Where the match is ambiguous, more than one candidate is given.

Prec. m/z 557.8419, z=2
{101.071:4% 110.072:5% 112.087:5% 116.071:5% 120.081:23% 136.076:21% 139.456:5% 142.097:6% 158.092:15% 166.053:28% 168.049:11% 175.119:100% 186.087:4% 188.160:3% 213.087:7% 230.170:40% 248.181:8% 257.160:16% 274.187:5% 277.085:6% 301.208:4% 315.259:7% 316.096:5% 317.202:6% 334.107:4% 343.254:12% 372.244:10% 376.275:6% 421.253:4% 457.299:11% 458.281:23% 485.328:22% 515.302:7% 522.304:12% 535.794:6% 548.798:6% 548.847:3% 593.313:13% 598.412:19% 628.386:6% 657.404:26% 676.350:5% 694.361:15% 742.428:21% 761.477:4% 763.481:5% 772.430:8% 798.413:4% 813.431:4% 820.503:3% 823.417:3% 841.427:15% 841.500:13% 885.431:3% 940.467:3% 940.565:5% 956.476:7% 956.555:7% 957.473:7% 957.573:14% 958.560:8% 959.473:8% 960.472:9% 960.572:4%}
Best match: [+229.1629]-LDGINVVR (confidence 0.99)
Calculated monoisotopic mass: 1113.6709 Da | Precursor mass error: -1.5 ppm | Backbone bonds with an ion: 7 of 7 | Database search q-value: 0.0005 | Protein: Phosphotransacetylase family protein (DQK91_02045, A0A6P1ZLQ5) | Protein positions: 127-134 | Order not shown by the fragments: none
Fragment assignments:
112.087	imm. R-NH3
158.092	y1-NH3
175.119	y1
230.170	whole tag
257.160	y2-NH3
274.187	y2
315.259	a1
343.254	b1
458.281	b2
515.302	b3
628.386	b4
657.404	y6
742.428	b5
772.430	y7
841.500	b6
940.565	b7
Probably co-isolated: [+229.1629]-SFETFVR [z=2] - y3 421.253, y4 522.304, b3 593.313, b4 694.361, y6 798.413, b5 841.427

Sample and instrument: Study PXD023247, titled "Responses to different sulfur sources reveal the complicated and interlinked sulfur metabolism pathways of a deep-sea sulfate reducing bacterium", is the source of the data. Taxon: Oceanidesulfovibrio marinus. Experimental condition: run type: fraction series; strain: CS1; material: cells. Proteolysis was carried out with trypsin. Run on Q Exactive Plus, fragmented with HCD.